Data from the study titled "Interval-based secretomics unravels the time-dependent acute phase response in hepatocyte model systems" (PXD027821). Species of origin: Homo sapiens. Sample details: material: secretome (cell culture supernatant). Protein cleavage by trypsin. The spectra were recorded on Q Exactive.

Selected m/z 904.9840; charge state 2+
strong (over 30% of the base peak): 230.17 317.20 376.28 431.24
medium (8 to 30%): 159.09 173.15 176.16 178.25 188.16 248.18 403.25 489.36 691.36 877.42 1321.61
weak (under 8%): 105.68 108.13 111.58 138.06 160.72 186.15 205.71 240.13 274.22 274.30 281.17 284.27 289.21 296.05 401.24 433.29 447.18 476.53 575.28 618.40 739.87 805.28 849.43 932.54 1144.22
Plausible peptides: {"[TMT6plex]-SNPYGEWQEIK[TMT6plex]": "high"}
Modifications: a TMT 6/10/11-plex tag on the N-terminus and a TMT 6/10/11-plex tag on K11
Molecular formula: C77[13C]8H127N17[15N]2O24
Share of listed intensity explained: 63%
Bond coverage: 7 of 10
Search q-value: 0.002
Protein match: WW domain-binding protein 4 (WBP4, O75554)
Location: 291-301
Measured neutral mass: 1807.953 Da
Peak identities:
159.09 imm. W
230.17 cleaved tag
289.21 a1
317.20 b1
376.28 y1
403.25 a2
431.24 b2
489.36 y2
618.40 y3
691.36 b4
849.43 a6
877.42 b6
932.54 y5